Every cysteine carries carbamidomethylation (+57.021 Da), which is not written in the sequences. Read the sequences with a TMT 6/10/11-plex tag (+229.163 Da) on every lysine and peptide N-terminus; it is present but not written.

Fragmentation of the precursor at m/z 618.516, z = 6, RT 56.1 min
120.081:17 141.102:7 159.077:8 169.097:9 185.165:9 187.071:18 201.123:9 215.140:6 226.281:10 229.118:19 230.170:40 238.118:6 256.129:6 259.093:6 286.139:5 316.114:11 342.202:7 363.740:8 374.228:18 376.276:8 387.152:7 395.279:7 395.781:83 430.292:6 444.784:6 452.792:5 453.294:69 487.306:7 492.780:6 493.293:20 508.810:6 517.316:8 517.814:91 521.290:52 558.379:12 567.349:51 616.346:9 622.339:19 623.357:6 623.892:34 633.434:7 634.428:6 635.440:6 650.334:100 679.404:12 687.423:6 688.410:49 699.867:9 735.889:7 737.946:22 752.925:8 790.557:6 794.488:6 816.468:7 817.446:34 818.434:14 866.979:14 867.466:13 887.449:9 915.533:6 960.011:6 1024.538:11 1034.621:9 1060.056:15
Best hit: SGFEPASLKEEVGEEAIVELVEN[Deamidated]GKK
Est. probability: 99%
Other contenders: n/a
Molecular formula: C154[13C]16H277N33[15N]4O53 | Theoretical neutral mass: 3705.0536 Da | Bonds covered: 18 of 25 | Protein: Myosin-9 (MYH9, P35579) | Protein's organism: Homo sapiens | Precursor neutral mass: 3705.052 Da | Stretches of unproven order: S1-G2, P5-A6, S7-K9, G13-E14, V18-E19, G24-K25
Labelled peaks:
376.28,y1
790.56,y3
395.78,y3++
453.29,y4++
1034.62,y5
517.81,y5++
567.35,y6++
623.89,y7++
737.95,y9++
794.49,y10++
374.23,b2
521.29,b3
650.33,b4
818.43,b6
688.41,b9++
752.93,b10++
817.45,b11++
866.98,b12++
960.01,b14++
1024.54,b15++
1060.06,b16++
444.78,y4-NH3++
508.81,y5-H2O++
887.45,b7-H2O
679.40,b9-H2O++
493.29,a3
622.34,a4
141.10,PA-CO internal
159.08,AS internal
169.10,PA internal
187.07,GE internal
201.12,SL internal
229.12,EV internal
238.12,PAS-H2O internal
256.13,PAS internal
259.09,EE internal
286.14,EVG internal
316.11,GEE internal
342.20,IVE internal
387.15,GEEA internal
487.31,KE internal
558.38,SLK internal
616.35,KEE internal
687.42,SLKE internal
120.08,immonium F
230.17,intact tag

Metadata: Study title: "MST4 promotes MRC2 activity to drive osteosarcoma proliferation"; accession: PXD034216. Taxon: Homo sapiens. Conditions of this sample: strain: SaOS-2; material: osteosarcoma cells; tmt mix: MST4 overexpression and empty vector control, three replicates each. The digest was prepared with trypsin. The peptide ions were fragmented by HCD; the mass spectrometer was Orbitrap Fusion.